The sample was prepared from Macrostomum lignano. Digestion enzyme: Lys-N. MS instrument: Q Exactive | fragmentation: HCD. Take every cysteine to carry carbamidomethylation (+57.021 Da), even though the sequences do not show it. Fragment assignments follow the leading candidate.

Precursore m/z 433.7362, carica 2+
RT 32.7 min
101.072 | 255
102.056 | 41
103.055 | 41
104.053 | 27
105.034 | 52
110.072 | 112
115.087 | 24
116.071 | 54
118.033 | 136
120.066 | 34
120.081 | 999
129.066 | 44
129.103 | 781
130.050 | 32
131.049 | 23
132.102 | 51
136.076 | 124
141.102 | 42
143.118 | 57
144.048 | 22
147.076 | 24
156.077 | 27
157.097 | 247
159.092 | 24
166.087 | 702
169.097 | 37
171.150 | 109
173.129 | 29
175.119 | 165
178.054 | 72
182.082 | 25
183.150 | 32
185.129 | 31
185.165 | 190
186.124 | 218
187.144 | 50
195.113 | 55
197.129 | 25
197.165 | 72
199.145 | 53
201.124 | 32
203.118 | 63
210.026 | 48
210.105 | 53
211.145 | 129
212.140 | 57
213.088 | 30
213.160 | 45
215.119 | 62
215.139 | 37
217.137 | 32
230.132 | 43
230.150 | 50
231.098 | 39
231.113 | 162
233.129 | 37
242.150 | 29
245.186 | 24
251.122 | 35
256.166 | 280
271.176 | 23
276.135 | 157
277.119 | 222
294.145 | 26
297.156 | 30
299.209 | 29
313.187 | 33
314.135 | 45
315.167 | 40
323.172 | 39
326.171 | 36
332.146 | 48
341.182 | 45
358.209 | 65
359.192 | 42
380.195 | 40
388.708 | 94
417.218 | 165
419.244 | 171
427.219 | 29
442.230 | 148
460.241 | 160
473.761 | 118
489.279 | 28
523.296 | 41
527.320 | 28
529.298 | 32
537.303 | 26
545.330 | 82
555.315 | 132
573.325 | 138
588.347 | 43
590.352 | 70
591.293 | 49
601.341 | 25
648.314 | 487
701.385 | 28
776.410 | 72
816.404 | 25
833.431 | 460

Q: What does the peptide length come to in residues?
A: Length: 7 residues.

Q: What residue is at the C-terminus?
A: It is phenylalanine (F).

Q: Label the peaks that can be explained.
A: 101.07 imm. Q, 102.06 imm. E, 120.08 imm. F, 166.09 y1, 212.14 b2-H2O, 230.15 b2, 276.14 y2-H2O, 277.12 y2-NH3, 294.15 y2, 314.14 internal-TET-H2O, 332.15 internal-TET, 341.18 b3-H2O, 359.19 b3, 442.23 b4-H2O, 460.24 b4, 545.33 a5, 555.32 b5-H2O, 573.33 b5, 701.39 b6

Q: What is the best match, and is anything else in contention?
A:
#1 KTETIQF (99%)

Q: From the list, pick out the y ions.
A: y1 and y2.

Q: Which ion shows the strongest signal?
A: At m/z 120.081: imm. F, corresponding to the immonium ion of phenylalanine.